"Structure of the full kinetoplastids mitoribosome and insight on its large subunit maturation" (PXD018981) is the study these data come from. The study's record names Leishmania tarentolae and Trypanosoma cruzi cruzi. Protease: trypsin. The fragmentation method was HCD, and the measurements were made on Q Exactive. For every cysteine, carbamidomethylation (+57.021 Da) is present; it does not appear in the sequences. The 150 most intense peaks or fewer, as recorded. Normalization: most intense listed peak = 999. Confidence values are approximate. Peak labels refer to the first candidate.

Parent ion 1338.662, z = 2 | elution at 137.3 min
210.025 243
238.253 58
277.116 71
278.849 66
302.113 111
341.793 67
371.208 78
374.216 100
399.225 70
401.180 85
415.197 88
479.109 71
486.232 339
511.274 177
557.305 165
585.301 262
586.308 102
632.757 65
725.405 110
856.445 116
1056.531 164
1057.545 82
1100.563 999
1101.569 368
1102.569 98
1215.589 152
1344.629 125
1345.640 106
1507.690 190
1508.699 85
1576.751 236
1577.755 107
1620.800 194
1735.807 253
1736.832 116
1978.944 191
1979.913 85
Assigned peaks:
302.113	WD internal
371.208	b3
374.216	y3
401.180	WDV internal
415.197	LWD internal
486.232	b4
511.274	y4
557.305	a5
585.301	b5
586.308	b5 13C
725.405	y6
856.445	y7
1056.531	b9
1100.563	y9
1101.569	y9 13C
1102.569	y9 13C2
1215.589	y10
1344.629	y11
1345.640	y11 13C
1507.690	y12
1508.699	y12 13C
1576.751	b13
1577.755	b13 13C
1620.800	y13
1735.807	y14
1978.944	y16
Best match: ALWDVIDKDLYEDPFMTIHQAR
Match confidence: confident
Modifications: none
Elemental formula: C122H182N30O36S
Backbone bonds with an ion: 14 of 21
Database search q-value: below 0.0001
Neutral mass: 2675.309 Da
Stretches of unproven order: A1-W3, D7-K8, P14-F15, T17-I18, Q20-R22